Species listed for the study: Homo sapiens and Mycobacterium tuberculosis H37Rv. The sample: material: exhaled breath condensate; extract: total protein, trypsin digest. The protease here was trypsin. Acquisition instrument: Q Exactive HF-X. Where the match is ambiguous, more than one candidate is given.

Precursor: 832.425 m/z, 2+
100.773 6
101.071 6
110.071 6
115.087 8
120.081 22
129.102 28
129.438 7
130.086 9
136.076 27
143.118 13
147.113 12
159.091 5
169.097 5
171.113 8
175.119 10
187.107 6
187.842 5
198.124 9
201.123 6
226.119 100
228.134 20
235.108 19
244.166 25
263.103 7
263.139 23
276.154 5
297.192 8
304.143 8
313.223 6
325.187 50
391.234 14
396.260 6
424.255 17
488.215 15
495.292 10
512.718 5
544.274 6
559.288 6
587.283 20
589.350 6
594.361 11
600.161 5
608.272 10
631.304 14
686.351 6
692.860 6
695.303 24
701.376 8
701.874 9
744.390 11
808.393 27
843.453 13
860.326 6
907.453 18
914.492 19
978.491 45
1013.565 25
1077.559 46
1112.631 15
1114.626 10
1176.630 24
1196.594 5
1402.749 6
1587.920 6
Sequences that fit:
1. DFPQVVAVISNM[Oxidation]AEK - 99%
PTMs: oxidation on M12
Elemental formula: C73H118N18O24S
Calculated mass: 1662.8287 Da
Share of listed intensity explained: 60%
Bonds covered: 10 of 14
Protein match: ESX-3 secretion system protein EccC3 (eccC3, P9WNA9)
Residues whose order the peaks leave open: D1-F2, P3-Q4, N11-A13
Peaks accounted for: immonium Q (101.071) | immonium F (120.081) | y1-H2O (129.102) | y1-NH3 (130.086) | y1 (147.113) | a2 (235.108) | b2 (263.103) | y2 (276.154) | internal-PQV (325.187) | internal-PQVV (424.255) | b4 (488.215) | internal-PQVVA (495.292) | y5-CH4SO (544.274) | a5 (559.288) | b5 (587.283) | internal-PQVVAV (594.361) | y5 (608.272) | y6-CH4SO (631.304) | b6 (686.351) | y13-NH3++ (692.860) | y6 (695.303) | y13++ (701.376) | y13++ M+1 (701.874) | y7-CH4SO (744.390) | y7 (808.393) | y8-CH4SO (843.453) | y8 (907.453) | y9-CH4SO (914.492) | y9 (978.491) | y10-CH4SO (1013.565) | y10 (1077.559) | y11-CH4SO (1112.631) | y11 (1176.630)